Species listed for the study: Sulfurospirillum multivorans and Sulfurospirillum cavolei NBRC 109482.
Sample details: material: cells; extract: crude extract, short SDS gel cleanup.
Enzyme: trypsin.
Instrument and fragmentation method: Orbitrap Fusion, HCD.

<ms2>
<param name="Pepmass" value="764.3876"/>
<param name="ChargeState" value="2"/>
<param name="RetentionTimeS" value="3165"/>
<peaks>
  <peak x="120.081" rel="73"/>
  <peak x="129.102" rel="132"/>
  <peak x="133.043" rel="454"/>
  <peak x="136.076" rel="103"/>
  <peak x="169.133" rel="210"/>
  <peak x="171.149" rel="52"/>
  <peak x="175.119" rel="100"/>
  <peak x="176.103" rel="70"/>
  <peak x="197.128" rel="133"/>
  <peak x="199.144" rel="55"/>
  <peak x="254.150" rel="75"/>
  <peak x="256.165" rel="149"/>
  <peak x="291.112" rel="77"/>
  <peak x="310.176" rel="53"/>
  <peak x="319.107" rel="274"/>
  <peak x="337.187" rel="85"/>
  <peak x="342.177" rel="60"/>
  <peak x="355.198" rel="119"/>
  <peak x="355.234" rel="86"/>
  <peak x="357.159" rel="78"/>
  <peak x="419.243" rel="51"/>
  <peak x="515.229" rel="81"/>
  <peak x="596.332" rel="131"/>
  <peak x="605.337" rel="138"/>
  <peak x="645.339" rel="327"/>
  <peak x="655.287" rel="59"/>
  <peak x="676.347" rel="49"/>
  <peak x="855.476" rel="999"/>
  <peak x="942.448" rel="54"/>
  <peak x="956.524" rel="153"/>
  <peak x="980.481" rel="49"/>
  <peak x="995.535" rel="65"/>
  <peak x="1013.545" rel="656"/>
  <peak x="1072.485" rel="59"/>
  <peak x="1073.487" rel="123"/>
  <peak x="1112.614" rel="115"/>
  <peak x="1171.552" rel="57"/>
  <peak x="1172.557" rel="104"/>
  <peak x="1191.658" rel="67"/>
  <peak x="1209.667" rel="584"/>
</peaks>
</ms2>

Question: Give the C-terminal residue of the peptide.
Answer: Arginine, R.

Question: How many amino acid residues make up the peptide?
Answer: Peptide length = 14 residues.

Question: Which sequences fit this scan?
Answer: TGC[Carbamidomethyl]PVGTPIPEMIR
Posterior probability: 0.99
Could also be: -

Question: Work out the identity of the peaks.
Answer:
ion	m/z
y(1)+ +R	175.119
y(3)+ +MI	419.243
y(5)+ +PE	645.339
y(7)+ +PI	855.476
y(8)+ +T	956.524
y(9)+ +G	1013.545
y(10)+ +V	1112.614
y(11)+ +P	1209.667
y(11)++	605.337
b(3)+ +TGC[Carbamidomethyl]	319.107
b(5)+ +PV	515.229
b(10)+	980.481
y(9)-H2O+	995.535
y(11)-H2O+	1191.658
y(11)-H2O++	596.332
y(12)-H2O++	676.347
b(7)-H2O+	655.287
a(3)+	291.112
int. PV-CO	169.133
int. PV	197.128
int. PVG	254.150
int. PVGT	355.198
int. C[Carbamidomethyl]PV	357.159
Imm-C(cam)	133.043

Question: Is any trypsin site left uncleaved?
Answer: None.

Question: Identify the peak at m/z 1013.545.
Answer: mz=1013.545; ion=y(9)+; description=the last 9 residues (GTPIPEMIR), charge 1+

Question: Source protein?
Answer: Dihydropyrimidine dehydrogenase (CFH80_03860, A0A2D3WC21, Sulfurospirillum cavolei), residues 22 to 35; it is shared, with other genes numbering 1.

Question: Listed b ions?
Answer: b3, b5 and b10.